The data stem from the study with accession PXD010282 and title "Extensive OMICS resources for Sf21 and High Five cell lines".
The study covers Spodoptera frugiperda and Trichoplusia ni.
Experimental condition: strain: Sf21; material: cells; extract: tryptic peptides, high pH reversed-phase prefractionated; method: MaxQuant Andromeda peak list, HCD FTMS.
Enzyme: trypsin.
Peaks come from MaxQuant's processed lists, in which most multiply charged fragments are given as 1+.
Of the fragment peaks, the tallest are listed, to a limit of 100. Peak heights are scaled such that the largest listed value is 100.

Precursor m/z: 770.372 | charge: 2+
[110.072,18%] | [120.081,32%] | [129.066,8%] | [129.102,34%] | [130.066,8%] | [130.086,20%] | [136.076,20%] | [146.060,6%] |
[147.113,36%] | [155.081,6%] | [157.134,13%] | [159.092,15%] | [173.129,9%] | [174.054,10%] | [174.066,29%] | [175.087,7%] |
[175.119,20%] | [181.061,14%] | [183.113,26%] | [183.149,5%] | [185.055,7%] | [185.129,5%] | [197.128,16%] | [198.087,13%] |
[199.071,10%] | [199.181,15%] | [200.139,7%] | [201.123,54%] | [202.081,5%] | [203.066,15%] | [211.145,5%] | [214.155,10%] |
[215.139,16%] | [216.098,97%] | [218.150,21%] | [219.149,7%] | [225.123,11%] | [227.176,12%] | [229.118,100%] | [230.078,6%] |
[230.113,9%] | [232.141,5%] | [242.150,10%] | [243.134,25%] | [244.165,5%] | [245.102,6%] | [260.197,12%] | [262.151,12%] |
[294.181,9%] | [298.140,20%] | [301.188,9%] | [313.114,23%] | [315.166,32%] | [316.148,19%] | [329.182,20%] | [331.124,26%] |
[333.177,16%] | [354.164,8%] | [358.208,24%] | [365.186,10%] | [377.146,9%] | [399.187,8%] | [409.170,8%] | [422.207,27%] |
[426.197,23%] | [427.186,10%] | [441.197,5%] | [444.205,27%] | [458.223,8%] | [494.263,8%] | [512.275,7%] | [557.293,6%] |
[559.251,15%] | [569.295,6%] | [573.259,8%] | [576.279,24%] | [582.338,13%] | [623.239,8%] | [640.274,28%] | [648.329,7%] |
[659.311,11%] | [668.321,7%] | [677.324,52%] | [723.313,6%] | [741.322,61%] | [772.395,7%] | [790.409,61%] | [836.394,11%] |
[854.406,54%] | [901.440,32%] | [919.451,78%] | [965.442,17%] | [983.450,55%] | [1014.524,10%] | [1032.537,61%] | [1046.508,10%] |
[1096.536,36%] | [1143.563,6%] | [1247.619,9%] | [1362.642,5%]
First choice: LDSQLELTW[Dioxidation]GM[Oxidation]AK
Probability: 0.90
Share of listed intensity explained: 58%
Bond coverage: 11 of 12
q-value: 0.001
Neutral mass: 1538.729 Da
Stretches of unproven order: L1-D2
Interpreted peaks: y1-H2O 129.102, y1-NH3 130.086, y1 147.113, imm(W) 159.092, y2-H2O 200.139, a2 201.123, y2 218.150, b2 229.118, b3-H2O 298.140, y3-CH4SO 301.188, int. DSQ-H2O 313.114, b3 316.148, int. SQL 329.182, int. DSQ 331.124, y4-CH4SO 358.208, y3 365.186, int. TW[Dioxidation]G 377.146, y4 422.207, b4-H2O 426.197, b4-NH3 427.186, b4 444.205, int. SQLE 458.223, b5 557.293, y5-CH4SO 576.279, y5 640.274, b6-H2O 668.321, y6-CH4SO 677.324, y6-H2O 723.313, y6 741.322, y7-CH4SO 790.409, y7-H2O 836.394, y7 854.406, y8-CH4SO 919.451, y8-H2O 965.442, y8 983.450, y9-CH4SO 1032.537, y9 1096.536, y11-CH4SO 1247.619